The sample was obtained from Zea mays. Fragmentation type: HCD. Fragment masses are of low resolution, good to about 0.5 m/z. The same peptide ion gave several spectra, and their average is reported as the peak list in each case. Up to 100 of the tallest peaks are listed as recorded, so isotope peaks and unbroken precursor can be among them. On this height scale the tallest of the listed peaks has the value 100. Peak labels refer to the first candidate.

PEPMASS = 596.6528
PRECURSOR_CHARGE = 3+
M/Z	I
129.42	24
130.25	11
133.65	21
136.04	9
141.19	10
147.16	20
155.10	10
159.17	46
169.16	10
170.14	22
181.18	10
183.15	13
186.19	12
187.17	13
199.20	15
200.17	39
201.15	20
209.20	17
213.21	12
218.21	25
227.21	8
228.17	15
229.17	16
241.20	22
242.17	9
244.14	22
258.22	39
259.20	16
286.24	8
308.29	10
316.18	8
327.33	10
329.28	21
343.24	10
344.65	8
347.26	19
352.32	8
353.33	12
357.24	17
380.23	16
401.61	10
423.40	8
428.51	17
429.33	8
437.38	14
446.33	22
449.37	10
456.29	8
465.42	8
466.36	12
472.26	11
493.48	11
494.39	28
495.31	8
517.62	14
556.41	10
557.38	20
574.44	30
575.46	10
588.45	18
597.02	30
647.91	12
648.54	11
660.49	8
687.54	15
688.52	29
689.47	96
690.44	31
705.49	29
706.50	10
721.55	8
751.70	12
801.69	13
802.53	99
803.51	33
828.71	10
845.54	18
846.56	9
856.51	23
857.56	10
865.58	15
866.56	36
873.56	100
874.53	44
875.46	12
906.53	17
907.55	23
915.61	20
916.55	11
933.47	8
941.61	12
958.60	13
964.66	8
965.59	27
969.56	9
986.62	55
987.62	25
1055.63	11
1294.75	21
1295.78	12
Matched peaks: 147.16 -> y1, 218.21 -> y2, 347.26 -> y3, 446.33 -> y4, 574.44 -> y5, 689.47 -> y6, 915.61 -> y8, 1294.75 -> y13, 647.91 -> y13^2, 801.69 -> y16^2, 286.24 -> b2, 357.24 -> b3, 494.39 -> b4, 705.49 -> b7, 353.33 -> b7^2, 873.56 -> b9, 437.38 -> b9^2, 721.55 -> b14^2, 200.17 -> y2-H2O, 556.41 -> y5-H2O, 557.38 -> y5-NH3, 258.22 -> a2, 466.36 -> a4, 329.28 -> a3 or y3-H2O, 802.53 -> y7 or b8, 986.62 -> y9 or b10, 159.17 -> W immonium, 495.31 -> b4 iso1, 575.46 -> y5 iso1, 690.44 -> y6 iso1, 706.50 -> b7 iso1, 874.53 -> b9 iso1, 916.55 -> y8 iso1, 1295.78 -> y13 iso1
Top hit: WVAHPGGPAILDQVEAK - 99%
Formula: C82H126N22O23 | Theoretical neutral mass: 1786.9366 Da | Matched intensity: 50% | Bond coverage: 12 of 16 | Order not fixed by the main ion series: P5-G7, P8-A9